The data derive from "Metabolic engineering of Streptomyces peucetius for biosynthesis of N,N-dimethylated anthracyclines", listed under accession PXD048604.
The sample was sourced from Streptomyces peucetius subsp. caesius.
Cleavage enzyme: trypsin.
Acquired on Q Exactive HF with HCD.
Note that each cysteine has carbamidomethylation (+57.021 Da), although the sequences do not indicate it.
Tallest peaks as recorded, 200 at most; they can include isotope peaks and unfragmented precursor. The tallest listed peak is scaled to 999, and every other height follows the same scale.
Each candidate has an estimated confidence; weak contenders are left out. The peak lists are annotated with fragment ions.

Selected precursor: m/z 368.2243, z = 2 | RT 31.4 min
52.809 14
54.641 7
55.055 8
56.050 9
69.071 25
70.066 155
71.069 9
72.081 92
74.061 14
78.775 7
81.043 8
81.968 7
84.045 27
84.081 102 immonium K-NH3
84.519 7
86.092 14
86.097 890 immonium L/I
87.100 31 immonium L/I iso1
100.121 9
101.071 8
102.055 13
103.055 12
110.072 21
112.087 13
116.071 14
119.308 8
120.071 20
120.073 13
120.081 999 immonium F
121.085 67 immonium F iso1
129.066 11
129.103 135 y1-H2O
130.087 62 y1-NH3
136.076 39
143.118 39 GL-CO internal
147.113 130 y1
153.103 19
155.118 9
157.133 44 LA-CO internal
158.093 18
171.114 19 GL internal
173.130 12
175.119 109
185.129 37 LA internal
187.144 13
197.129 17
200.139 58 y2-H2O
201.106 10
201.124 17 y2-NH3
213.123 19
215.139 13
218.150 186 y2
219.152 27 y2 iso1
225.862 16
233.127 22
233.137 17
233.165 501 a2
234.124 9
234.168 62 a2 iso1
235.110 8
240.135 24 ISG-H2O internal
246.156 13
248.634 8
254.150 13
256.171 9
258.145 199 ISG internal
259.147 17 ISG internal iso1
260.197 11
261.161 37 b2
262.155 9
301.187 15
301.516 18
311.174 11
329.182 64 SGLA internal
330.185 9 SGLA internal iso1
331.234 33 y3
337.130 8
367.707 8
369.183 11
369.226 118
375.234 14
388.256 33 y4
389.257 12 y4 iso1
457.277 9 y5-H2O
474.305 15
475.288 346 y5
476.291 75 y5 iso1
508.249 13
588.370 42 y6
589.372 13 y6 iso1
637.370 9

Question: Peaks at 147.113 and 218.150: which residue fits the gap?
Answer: Here the gap is 71.037, a match for alanine (A) with its residue mass of 71.037.

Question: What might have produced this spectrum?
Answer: FISGLAK
Posterior probability: 0.99

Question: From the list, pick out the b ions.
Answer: b2.

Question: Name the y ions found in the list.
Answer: y1, y2, y3, y4, y5 and y6.